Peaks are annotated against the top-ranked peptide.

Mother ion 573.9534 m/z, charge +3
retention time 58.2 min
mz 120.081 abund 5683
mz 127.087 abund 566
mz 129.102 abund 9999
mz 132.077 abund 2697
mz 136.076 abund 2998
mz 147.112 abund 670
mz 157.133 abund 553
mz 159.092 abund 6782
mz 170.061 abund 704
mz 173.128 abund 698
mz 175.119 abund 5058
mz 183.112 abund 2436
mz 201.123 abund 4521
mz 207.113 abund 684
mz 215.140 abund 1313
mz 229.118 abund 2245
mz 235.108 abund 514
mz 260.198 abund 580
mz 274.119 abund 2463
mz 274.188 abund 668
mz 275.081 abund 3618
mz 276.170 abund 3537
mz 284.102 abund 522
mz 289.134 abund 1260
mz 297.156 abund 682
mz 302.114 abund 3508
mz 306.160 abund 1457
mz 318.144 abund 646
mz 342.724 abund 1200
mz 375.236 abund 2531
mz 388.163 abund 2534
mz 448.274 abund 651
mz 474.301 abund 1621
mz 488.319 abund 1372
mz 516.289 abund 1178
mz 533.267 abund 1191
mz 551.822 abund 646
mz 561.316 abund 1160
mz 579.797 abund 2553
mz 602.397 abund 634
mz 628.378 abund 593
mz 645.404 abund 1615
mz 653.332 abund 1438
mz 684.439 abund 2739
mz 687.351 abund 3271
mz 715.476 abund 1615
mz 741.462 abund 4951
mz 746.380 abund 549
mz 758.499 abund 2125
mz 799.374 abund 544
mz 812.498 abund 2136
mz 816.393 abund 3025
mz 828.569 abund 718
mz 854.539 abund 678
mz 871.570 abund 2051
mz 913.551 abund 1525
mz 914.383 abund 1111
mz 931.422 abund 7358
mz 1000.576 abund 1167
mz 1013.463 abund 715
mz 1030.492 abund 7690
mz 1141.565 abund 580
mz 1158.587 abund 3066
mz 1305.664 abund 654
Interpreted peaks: 175.119 y(1) +R; 274.188 y(2) +V; 516.289 y(4) +NQ; 687.351 y(6) +NG; 816.393 y(7) +E; 931.422 y(8) +D; 1030.492 y(9) +V; 1158.587 y(10) +K; 579.797 y(10)^2; 1305.664 y(11) +F; 653.332 y(11)^2; 229.118 b(2) +ID; 799.374 y(7)-NH3; 1013.463 y(9)-NH3; 1141.565 y(10)-NH3; 201.123 a(2); 274.119 internal DW-CO; 276.170 internal FK; 302.114 internal DW; 375.236 internal FKV; 561.316 internal WFKV; 120.081 immonium F; 159.092 immonium W
Possible identities:
- IDWFKVDENGNQVR: very high
Modifications: none; Formula: C76H114N22O24; Calculated monoisotopic mass: 1718.8376 Da; Error: +0.4 ppm; Intensity explained: 52%; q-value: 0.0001; Protein: Uncharacterized protein (DPMN_031592, A0A9D4M2L8); Observed mass: 1718.838 Da; Order not fixed by the main ion series: I1-D2, N9-G10, N11-Q12

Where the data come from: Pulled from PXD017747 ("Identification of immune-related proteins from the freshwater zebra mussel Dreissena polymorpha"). Source species: Dreissena polymorpha. Digestion of the proteins employed trypsin. Analysis was carried out on Q Exactive HF.